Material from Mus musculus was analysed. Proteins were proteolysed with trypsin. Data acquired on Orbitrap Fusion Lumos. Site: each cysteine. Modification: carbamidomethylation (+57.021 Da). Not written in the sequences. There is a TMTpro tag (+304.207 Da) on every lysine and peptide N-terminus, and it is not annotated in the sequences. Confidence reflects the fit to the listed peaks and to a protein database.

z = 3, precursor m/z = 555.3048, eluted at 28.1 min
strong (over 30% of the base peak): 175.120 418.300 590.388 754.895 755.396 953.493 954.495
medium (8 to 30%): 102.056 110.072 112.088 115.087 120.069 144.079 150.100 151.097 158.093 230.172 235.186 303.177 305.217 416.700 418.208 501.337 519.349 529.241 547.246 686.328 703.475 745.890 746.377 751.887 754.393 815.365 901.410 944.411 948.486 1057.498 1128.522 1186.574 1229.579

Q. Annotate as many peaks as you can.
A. imm. E 102.056; imm. R-NH3 112.088; y1-NH3 158.093; y1 175.120; intact tag 305.217; y6²⁺ 416.700; y3 418.208; b1 418.300; b2-H2O 501.337; b2 519.349; y4-H2O 529.241; y4 547.246; b3 590.388; y5-NH3 686.328; b4 703.475; y6-NH3 815.365; y7-NH3 944.411; y8-NH3 1057.498; y9-NH3 1128.522; y10-NH3 1229.579

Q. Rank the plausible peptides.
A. LTALEERENER
Confidence: secure
Competing matches: -

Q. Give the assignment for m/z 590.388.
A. m/z 590.388 represents b3, namely the first 3 residues (LTA), charge 1+.

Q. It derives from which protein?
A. Spectrin beta chain (Sptbn2, Q68FG2), residues 2075 to 2085.

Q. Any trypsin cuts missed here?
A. 1 altogether: after R7.